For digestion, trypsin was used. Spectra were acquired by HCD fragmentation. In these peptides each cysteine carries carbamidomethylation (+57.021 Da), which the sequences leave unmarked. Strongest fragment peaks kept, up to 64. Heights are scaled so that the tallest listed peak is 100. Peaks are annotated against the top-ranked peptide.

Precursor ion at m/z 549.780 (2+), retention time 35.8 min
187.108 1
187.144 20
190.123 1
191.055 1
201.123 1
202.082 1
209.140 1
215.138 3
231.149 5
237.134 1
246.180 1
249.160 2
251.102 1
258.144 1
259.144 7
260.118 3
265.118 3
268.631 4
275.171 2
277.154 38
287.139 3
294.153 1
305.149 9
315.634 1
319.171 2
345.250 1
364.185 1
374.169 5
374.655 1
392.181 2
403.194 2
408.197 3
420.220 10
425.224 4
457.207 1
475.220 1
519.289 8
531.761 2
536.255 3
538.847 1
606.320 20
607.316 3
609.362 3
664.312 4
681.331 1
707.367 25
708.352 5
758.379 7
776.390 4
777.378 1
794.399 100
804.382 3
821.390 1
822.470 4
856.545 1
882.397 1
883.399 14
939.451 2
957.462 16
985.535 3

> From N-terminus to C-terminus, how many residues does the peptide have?
10 amino acid residues.

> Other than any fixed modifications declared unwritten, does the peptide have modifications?
Yes, list acetylation on the N-terminus.

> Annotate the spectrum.
319.171 y3 +GSR | 420.220 y4 +T | 519.289 y5 +V | 606.320 y6 +S | 707.367 y7 +T | 794.399 y8 +S | 957.462 y9 +Y | 305.149 b2 +[Acetyl]-VY | 392.181 b3 +S | 403.194 y4-NH3 | 776.390 y8-H2O | 777.378 y8-NH3 | 939.451 y9-H2O | 287.139 b2-H2O | 374.169 b3-H2O | 475.220 b4-H2O | 277.154 a2 | 364.185 a3 | 187.108 SV internal | 201.123 VT internal | 251.102 YS internal | 258.144 VTG internal

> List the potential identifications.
{"[Acetyl]-VYSTSVTGSR": "confident, 99%"}